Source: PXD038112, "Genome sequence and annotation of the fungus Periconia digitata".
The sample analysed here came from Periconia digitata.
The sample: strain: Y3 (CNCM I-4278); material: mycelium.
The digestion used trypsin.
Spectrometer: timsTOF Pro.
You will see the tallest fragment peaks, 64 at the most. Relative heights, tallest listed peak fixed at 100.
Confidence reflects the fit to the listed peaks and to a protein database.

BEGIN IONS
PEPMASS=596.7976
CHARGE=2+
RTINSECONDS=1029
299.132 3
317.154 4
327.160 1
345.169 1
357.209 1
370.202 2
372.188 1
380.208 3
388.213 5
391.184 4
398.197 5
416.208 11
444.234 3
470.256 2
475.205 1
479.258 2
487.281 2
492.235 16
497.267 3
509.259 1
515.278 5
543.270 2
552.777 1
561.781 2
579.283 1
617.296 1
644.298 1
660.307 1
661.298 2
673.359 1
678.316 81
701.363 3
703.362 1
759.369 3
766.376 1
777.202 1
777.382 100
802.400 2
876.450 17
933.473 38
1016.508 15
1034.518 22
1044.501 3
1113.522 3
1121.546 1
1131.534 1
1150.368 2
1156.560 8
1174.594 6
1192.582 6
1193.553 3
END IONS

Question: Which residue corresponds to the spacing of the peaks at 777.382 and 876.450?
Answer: The peaks are 99.068 apart, matching valine (V) with residue mass 99.068.

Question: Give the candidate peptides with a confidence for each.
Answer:
#1 ASTGVVWTSER (99%)

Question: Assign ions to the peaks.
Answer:
y3+ +SER 391.184
y4+ +T 492.235
y5+ +W 678.316
y6+ +V 777.382
y7+ +V 876.450
y8+ +G 933.473
y9+ +T 1034.518
y10+ +S 1121.546
b5+ 416.208
b6+ +V 515.278
b7+ +W 701.363
b8+ +T 802.400
y4-NH3+ 475.205
y5-H2O+ 660.307
y5-NH3+ 661.298
y6-H2O+ 759.369
y9-H2O+ 1016.508
b4-H2O+ 299.132
b5-H2O+ 398.197
b6-H2O+ 497.267
a5+ 388.213
a6+ 487.281
a7+ 673.359
parent+ 1192.582
int(TGVV) 357.209